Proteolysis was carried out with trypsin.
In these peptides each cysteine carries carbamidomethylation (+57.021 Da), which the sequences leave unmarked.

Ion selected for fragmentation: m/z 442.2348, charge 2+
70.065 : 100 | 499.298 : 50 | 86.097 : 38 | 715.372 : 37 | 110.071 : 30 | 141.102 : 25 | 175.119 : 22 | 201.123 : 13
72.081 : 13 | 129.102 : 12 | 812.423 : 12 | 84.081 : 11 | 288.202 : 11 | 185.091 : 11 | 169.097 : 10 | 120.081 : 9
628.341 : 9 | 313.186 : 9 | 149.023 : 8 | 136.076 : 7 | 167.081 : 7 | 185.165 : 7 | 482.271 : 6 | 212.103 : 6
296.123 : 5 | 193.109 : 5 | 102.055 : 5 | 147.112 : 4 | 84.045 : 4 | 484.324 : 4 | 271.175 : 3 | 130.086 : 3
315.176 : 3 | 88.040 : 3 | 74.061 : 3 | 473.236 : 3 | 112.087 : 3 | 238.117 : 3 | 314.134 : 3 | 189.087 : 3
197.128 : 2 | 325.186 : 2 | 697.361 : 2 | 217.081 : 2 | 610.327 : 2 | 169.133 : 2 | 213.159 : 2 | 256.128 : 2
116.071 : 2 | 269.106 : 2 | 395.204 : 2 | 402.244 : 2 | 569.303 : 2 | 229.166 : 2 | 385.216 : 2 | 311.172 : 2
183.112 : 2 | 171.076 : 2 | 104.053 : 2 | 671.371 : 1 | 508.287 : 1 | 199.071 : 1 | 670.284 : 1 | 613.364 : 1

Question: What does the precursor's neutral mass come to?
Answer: By the relation M = (m/z − 1.00728) × 2, M is 882.455 Da.

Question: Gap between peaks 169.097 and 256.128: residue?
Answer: The two peaks differ by 87.031; this matches serine (S), residue mass 87.032.

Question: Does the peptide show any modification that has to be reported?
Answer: Nope.

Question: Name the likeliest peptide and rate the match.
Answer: APSEPNLR
Match confidence: near certain, 99%
Competing matches: none

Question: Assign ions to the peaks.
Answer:
P immonium	70.065
E-H2O immonium	84.045
L/I immonium	86.097
E immonium	102.055
R-NH3 immonium	112.087
a2	141.102
PS-H2O internal	167.081
b2	169.097
y1	175.119
PS internal	185.091
SE-CO internal	189.087
SE-H2O internal	199.071
PN internal	212.103
SE internal	217.081
b3-H2O	238.117
b3	256.128
y2-NH3	271.175
y2	288.202
PSE-H2O internal	296.123
PSE internal	314.134
PNL internal	325.186
y3-NH3	385.216
y3	402.244
y4-NH3	482.271
y4	499.298
y5-H2O	610.327
y5	628.341
y6-H2O	697.361
y6	715.372
y7	812.423